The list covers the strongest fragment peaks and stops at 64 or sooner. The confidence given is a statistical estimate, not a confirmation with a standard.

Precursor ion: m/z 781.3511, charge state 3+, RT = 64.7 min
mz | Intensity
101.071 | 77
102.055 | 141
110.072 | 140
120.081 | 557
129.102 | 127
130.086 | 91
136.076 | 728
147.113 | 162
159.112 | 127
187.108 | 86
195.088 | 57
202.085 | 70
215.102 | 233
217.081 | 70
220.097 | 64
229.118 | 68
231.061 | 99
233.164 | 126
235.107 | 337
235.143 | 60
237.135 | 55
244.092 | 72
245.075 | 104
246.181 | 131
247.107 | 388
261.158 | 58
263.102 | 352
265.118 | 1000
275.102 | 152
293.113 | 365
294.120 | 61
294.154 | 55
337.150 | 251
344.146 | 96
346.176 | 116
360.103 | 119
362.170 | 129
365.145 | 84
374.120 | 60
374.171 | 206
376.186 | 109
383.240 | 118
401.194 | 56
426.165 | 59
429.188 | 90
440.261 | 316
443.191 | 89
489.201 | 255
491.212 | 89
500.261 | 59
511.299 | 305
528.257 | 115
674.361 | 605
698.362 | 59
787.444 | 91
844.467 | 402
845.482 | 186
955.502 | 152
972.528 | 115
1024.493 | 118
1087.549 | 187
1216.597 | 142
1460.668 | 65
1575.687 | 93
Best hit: EYVDFLDDEEDQGIYAGHVK, 99%
Mods: none; Formula: C104H148N24O38; Monoisotopic mass: 2341.0386 Da; Explained intensity: 82%; Bond coverage: 14 of 19; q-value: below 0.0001; From protein: DNA replication licensing factor Mcm3 (Mcm3, Q9XYU1); Measured neutral mass: 2341.031 Da; Residues the ladder does not order: E1-Y2, V3-L6, D8-E9
Peak annotations:
m/z 101.071: immonium Q
m/z 102.055: a1
m/z 110.072: immonium H
m/z 120.081: immonium F
m/z 129.102: y1-H2O
m/z 130.086: y1-NH3
m/z 136.076: immonium Y
m/z 147.113: y1
m/z 187.108: VD-CO internal
m/z 195.088: GH internal
m/z 215.102: VD internal
m/z 217.081: DE-CO internal
m/z 229.118: LD internal
m/z 231.061: DD internal
m/z 233.164: FL-CO internal
m/z 235.107: YA internal
m/z 237.135: HV internal
m/z 244.092: DQ internal
m/z 245.075: DE internal
m/z 246.181: y2
m/z 261.158: FL internal
m/z 263.102: DF internal
m/z 265.118: a2
m/z 275.102: b2-H2O
m/z 293.113: b2
m/z 294.154: GHV internal
m/z 344.146: LDD internal
m/z 360.103: DDE internal
m/z 362.170: VDF internal
m/z 374.120: DEE internal
m/z 374.171: b3-H2O
m/z 376.186: DFL internal
m/z 383.240: y3
m/z 429.188: YAGH internal
m/z 440.261: y4
m/z 489.201: b4-H2O
m/z 491.212: DFLD internal
m/z 511.299: y5
m/z 674.361: y6
m/z 787.444: y7
m/z 844.467: y8
m/z 955.502: y9-NH3
m/z 972.528: y9
m/z 1087.549: y10
m/z 1216.597: y11
m/z 1460.668: y13
m/z 1575.687: y14

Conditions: Sample from Drosophila melanogaster. The protease here was trypsin. Fragmentation: HCD; instrument: Q Exactive.